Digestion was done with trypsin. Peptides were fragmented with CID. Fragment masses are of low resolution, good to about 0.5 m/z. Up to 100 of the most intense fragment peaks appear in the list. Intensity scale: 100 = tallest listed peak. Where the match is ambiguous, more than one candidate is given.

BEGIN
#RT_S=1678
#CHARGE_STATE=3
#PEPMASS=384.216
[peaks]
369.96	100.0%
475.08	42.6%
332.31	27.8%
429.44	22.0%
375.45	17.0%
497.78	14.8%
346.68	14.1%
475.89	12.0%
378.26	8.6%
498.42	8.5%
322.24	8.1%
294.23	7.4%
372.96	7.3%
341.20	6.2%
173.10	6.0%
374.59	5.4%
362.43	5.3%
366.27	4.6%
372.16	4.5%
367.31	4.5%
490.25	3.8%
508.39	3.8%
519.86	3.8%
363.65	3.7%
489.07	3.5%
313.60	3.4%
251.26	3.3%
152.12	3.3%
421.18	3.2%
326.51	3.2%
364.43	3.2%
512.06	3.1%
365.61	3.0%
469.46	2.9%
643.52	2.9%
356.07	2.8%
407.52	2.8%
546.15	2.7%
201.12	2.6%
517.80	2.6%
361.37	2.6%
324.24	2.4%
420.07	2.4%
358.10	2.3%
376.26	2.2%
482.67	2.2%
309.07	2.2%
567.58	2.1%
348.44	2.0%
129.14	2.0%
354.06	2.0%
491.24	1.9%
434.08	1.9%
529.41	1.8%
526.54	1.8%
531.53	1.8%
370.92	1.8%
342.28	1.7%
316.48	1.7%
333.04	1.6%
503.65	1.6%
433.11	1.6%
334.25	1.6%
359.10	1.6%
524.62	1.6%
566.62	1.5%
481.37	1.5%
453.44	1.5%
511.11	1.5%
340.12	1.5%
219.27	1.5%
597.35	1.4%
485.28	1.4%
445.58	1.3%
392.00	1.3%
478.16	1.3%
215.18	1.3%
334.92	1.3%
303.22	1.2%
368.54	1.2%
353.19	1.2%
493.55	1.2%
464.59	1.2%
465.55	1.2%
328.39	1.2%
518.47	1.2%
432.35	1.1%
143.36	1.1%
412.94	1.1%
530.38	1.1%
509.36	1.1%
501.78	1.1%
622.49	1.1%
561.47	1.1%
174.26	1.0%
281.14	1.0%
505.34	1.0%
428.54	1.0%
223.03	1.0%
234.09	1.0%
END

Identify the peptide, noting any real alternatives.
[Carbamyl]-LHITPNERK
Assignment confidence: fairly confident
Other contenders: none close

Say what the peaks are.
322.24 y5^2+, 429.44 y7^2+, 497.78 y8^2+, 332.31 y8^3+, 508.39 b4, 378.26 parent-H2O^3+, 509.36 b4 isotope

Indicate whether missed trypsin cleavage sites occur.
1 found, after R8.

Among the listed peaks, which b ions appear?
b4.